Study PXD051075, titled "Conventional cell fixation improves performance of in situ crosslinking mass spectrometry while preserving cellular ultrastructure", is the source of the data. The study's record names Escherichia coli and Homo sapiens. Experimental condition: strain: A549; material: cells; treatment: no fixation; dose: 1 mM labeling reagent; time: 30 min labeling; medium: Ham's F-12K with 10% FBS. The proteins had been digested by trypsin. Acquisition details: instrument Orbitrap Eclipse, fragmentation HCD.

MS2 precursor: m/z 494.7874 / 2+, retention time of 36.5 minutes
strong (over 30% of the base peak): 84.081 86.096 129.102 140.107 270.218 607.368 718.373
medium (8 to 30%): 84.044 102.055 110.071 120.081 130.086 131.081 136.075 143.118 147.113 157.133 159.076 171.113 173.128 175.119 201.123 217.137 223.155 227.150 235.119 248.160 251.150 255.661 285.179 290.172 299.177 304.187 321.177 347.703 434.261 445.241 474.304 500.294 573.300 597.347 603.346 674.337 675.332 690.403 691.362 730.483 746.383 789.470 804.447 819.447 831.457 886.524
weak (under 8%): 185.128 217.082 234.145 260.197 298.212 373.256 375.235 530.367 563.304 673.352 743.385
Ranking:
#1 K(prop)LQELSSK: 70%
#2 (prop)-KLQELSSK: 5%
Localization is not certain.
Precursor neutral mass: 987.560 Da
What each peak is (top candidate):
y1 +K 147.113
y2 +S 234.145
y3 +S 321.177
y4 +L 434.261
y5 +E 563.304
y6 +Q 691.362
y7 +L 804.447
b2 +K(prop)L 298.212
y1-H2O 129.102
y1-NH3 130.086
y6-H2O 673.352
y6-NH3 674.337
a1 157.133
a2 270.218
Imm-E-H2O 84.044
Imm-K-NH3 84.081
Imm-L/I 86.096
Imm-E 102.055